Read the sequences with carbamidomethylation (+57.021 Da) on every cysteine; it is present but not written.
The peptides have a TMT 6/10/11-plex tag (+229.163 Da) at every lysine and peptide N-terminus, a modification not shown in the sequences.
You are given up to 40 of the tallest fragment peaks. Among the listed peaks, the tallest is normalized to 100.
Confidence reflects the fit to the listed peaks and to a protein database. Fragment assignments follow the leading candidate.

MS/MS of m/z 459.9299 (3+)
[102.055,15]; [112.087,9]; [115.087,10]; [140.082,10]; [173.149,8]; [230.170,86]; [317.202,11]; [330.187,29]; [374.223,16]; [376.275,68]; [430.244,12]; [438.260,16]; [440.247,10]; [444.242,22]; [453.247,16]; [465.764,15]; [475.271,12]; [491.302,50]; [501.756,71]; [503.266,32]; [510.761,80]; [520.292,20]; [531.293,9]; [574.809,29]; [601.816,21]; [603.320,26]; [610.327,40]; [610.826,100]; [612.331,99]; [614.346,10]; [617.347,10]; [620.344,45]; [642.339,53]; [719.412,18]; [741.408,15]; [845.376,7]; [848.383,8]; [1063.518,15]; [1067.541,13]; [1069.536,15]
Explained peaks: 102.055 -> immonium E; 112.087 -> immonium R-NH3; 230.170 -> intact tag; 317.202 -> b1+; 330.187 -> b4++; 374.223 -> b2+; 376.275 -> y1+; 438.260 -> y5++; 444.242 -> b6++; 475.271 -> a3+; 491.302 -> y2+; 501.756 -> b7++; 503.266 -> b3+; 531.293 -> y7++; 603.320 -> y3-NH3+; 620.344 -> y3+; 642.339 -> b4-NH3+; 719.412 -> y4+; 741.408 -> b5-NH3+
Call: SGERVEDK 0.99
PTMs: only the fixed ones
Error: +1.0 ppm
Intensity explained: 52%
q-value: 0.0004
Source protein: STE20-like serine/threonine-protein kinase (Slk, O08815)
Organism: Rattus norvegicus
Measured neutral mass: 1376.768 Da
Stretches of unproven order: none

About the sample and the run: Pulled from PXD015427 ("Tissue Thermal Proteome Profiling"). The sample was obtained from Rattus norvegicus. Digestion of the proteins employed trypsin. MS/MS on Q Exactive, fragmentation by HCD.